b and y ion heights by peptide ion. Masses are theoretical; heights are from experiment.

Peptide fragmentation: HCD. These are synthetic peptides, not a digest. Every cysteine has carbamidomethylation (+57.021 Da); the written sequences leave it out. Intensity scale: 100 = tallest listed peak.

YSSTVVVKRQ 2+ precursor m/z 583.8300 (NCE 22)
147.076	22	y1
251.103	18	b2
303.178	18	y2
431.272	10	y3
439.182	11	b4
458.782	73	y8++
502.298	31	y9++
510.795	36	b9++
530.341	42	y4
538.251	18	b5
629.409	100	y5
728.478	40	y6
829.525	13	y7
916.557	30	y8

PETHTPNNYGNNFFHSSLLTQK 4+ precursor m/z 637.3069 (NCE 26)
147.113	8	y1
389.180	19	b7++
446.201	31	b8++
457.259	12	y8++
465.209	8	b4
527.733	12	b9++
530.793	4	y9++
566.257	12	b5
660.990	50	y17+++
670.287	8	b12++
689.419	8	y6
694.673	8	y18+++
718.370	12	y12++
746.881	100	y13++
774.042	8	y20+++
776.451	12	y7
817.056	19	y21+++
828.412	35	y14++
885.434	15	y15++
891.396	12	b8
913.510	15	y8
942.455	8	y16++
990.982	12	y17++
1029.459	8	b18++
1060.579	8	y9

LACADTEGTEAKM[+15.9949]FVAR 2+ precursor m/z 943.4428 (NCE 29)
175.119	23	y1
246.156	19	y2
345.159	53	b3
492.293	12	y4
531.223	32	b5
639.328	13	y5
678.335	39	y12++
735.848	13	y13++
761.313	19	b7
767.423	11	y6
771.367	17	y14++
838.460	26	y7
851.382	100	y15++
886.901	35	y16++
967.503	21	y8
1068.551	21	y9
1125.572	75	y10
1254.615	22	y11
1355.662	33	y12
1470.689	35	y13
1541.726	28	y14

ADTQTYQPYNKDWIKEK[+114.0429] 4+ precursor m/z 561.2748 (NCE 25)
187.071	12	b2
261.156	4	y1
288.119	4	b3
390.198	2	y2
416.178	2	b4
478.917	10	y10+++
517.225	7	b5
518.293	8	y3
530.793	1	y7++
587.814	4	y8++
609.641	3	y13+++
631.377	4	y4
652.327	3	y14+++
669.346	5	y9++
686.009	3	y15+++
713.318	2	b12++
717.872	100	y10++
781.902	5	y11++
808.347	1	b7
817.457	3	y5
863.433	6	y12++
913.957	10	y13++
932.484	3	y6
1174.621	2	y8

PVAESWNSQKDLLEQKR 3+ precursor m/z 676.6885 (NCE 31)
175.119	8	y1
197.128	26	b2
268.166	9	b3
303.214	2	y2
393.745	1	y6++
397.208	5	b4
431.272	6	y3
451.259	1	y7++
484.240	2	b5
515.306	3	y8++
560.315	8	y4
621.791	3	b11++
622.852	4	y10++
673.399	7	y5
678.333	1	b12++
679.873	7	y11++
772.913	7	y12++
786.483	8	y6
799.396	1	b14++
816.429	25	y13++
863.426	1	b15++
880.950	17	y14++
901.510	12	y7
916.469	100	y15++
966.003	24	y16++
1029.605	6	y8
1157.664	2	y9
1244.696	3	y10
1358.739	2	y11

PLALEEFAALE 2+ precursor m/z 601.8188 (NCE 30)
148.060	100	y1
211.144	21	b2
261.145	65	y2
282.181	16	b3
332.182	5	y3
395.265	13	b4
524.308	13	b5
653.350	35	b6
800.419	37	b7
871.456	67	b8
942.493	57	b9

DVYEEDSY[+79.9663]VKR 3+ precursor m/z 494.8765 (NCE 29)
175.119	27	y1
215.103	34	b2
303.214	13	y2
323.160	4	y4++
366.676	20	y5++
402.282	15	y3
424.189	27	y6++
488.710	38	y7++
553.232	38	y8++
634.763	100	y9++
645.312	17	y4
732.344	40	y5
847.371	48	y6
976.414	56	y7
1105.456	9	y8

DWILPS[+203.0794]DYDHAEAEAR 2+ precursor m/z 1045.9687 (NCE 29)
175.119	1	y1
246.156	10	y2
302.114	100	b2
375.199	2	y3
415.198	94	b3
446.236	6	y4
528.282	11	b4
575.278	4	y5
588.749	1	y10++
646.315	6	y6
782.332	2	y12++
783.374	21	y7
838.874	1	y13++
898.401	5	y8
1061.465	9	y9
1176.492	3	y10
1563.656	18	y12
1676.740	2	y13

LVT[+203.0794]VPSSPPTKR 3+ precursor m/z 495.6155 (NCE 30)
175.119	3	y1
213.160	32	b2
299.687	1	y5++
343.203	3	y6++
386.719	2	y7++
435.246	94	y8++
484.780	7	y9++
598.367	9	y5
685.399	6	y6
686.378	2	y11++
772.431	6	y7
869.484	100	y8
968.552	6	y9

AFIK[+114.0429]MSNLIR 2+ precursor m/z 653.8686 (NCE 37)
175.119	19	y1
219.113	29	b2
288.203	8	y2
401.287	4	y3
488.274	9	y7++
515.330	7	y4
544.816	4	y8++
602.362	45	y5
733.403	100	y6
975.540	74	y7
1088.625	31	y8

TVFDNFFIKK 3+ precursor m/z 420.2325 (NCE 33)
147.113	44	y1
201.123	56	b2
275.208	100	y2
388.292	44	y3
398.739	11	y6++
456.253	11	y7++
529.787	22	y8++
535.360	61	y4
682.429	28	y5
796.472	39	y6
911.499	50	y7

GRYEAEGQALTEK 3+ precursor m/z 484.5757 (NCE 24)
147.113	12	y1
214.130	3	b2
245.647	2	y4++
253.622	4	b4++
276.155	8	y2
281.166	6	y5++
289.140	11	b5++
345.195	6	y6++
353.661	16	b6++
373.706	10	y7++
377.203	40	y3
382.172	12	b7++
446.201	13	b8++
481.720	15	b9++
490.287	49	y4
506.236	36	b4
561.324	100	y5
577.273	72	b5
689.383	19	y6
706.315	64	b6
746.404	57	y7
763.337	20	b7
875.447	9	y8
891.396	12	b8
946.484	1	y9
962.433	6	b9

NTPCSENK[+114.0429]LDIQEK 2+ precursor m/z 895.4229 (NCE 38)
147.113	54	y1
216.098	37	b2
276.155	69	y2
404.214	53	y3
517.298	96	y4
632.325	100	y5
739.351	10	y11++
745.409	80	y6
787.878	57	y12++
987.547	28	y7
1101.590	30	y8
1230.632	16	y9
1317.664	55	y10
1477.695	23	y11
1574.748	27	y12